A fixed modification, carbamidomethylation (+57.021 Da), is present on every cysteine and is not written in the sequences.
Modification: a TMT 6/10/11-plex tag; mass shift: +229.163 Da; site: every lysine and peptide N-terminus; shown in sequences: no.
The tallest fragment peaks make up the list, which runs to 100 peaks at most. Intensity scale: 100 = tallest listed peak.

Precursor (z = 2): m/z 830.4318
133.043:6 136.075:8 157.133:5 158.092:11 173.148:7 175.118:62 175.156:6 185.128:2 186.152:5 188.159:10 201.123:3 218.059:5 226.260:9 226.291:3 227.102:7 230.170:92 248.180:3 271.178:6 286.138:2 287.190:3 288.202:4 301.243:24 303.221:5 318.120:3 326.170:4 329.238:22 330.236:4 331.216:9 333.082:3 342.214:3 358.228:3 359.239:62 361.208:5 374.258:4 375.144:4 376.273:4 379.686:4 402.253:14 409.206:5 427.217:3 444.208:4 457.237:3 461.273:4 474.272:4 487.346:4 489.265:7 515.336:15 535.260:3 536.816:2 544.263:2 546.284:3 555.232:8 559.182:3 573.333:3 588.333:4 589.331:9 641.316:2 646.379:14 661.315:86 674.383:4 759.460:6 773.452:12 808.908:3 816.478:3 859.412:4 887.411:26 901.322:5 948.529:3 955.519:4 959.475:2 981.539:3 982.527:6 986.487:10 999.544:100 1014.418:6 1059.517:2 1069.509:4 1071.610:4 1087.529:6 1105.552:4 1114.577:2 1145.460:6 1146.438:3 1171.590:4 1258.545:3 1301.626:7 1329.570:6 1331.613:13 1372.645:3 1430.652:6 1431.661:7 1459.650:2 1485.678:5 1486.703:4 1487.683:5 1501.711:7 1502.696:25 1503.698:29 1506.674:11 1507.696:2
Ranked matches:
#1 VCGDPEVTVDALR (confidence 0.99)
Mods: only the fixed ones; Chemical formula: C67[13C]4H119N18[15N]O24S; Theoretical neutral mass: 1658.8501 Da; Share of listed intensity explained: 65%; Bonds covered: 11 of 12; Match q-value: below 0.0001; Protein match: E3 ubiquitin-protein ligase HECTD3 (HECTD3, Q5T447); Protein positions: 743-755; Taxon: Homo sapiens; Measured neutral mass: 1658.849 Da
Peaks accounted for:
mz,ion
133.043,Imm-C(cam)
157.133,int AL-CO
158.092,y1-NH3
175.118,y1
185.128,int AL
201.123,int VT
218.059,int CG
227.102,int PE
230.170,intact tag
271.178,y2-NH3
286.138,int VDA
288.202,y2
301.243,a1
326.170,int PEV
329.238,b1
342.214,y3-NH3
359.239,y3
427.217,int PEVT
457.237,y4-NH3
461.273,a2
474.272,y4
489.265,b2
546.284,b3
573.333,y5
641.316,int PEVTVD
661.315,b4
674.383,y6
773.452,y7
859.412,a6
887.411,b6
981.539,y9-H2O
982.527,y9-NH3
986.487,b7
999.544,y9
1069.509,b8-H2O
1087.529,b8
1114.577,y10
1171.590,y11
1301.626,b10
1331.613,y12
1372.645,b11

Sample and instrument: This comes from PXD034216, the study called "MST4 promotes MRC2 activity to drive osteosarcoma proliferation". Sampled organism(s): Homo sapiens. Experimental condition: strain: SaOS-2; material: osteosarcoma cells; tmt mix: MST4 overexpression and empty vector control, three replicates each. Protease: trypsin. Run on Orbitrap Fusion, fragmented with HCD.